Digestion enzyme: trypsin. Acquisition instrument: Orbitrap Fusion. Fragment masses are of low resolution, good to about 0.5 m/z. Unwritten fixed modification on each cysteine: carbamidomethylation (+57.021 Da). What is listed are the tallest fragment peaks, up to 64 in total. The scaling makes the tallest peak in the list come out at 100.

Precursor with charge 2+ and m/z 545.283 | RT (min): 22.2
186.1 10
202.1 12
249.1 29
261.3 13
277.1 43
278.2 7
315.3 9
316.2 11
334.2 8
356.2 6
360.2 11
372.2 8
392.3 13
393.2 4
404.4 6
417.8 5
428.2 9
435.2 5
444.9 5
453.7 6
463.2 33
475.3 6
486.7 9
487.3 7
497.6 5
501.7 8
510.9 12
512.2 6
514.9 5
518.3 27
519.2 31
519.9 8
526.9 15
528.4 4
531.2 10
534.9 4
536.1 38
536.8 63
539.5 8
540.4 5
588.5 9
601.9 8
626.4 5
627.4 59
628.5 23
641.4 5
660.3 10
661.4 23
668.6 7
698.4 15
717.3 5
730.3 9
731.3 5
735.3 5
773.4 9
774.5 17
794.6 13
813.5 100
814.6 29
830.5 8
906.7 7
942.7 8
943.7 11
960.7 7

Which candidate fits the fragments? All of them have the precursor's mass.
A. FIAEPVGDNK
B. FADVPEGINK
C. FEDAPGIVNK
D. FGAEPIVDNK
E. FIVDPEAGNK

C fits best. A count of matched b and y ions gives 4 for A, 4 for B, 11 for C, 6 for D and 7 for E.

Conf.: high
Fragment ions:
y8 813.5
y6 627.4
b2 277.1
precursor-H2O++ 536.1
b4 463.2
y8 iso1 814.6
a2 249.1
y6 iso1 628.5
y7 698.4
b3 392.3
y2 261.3
y3 360.2
b9 943.7
b7 730.3
y9 942.7
a4 435.2
b7 iso1 731.3
b3 iso1 393.2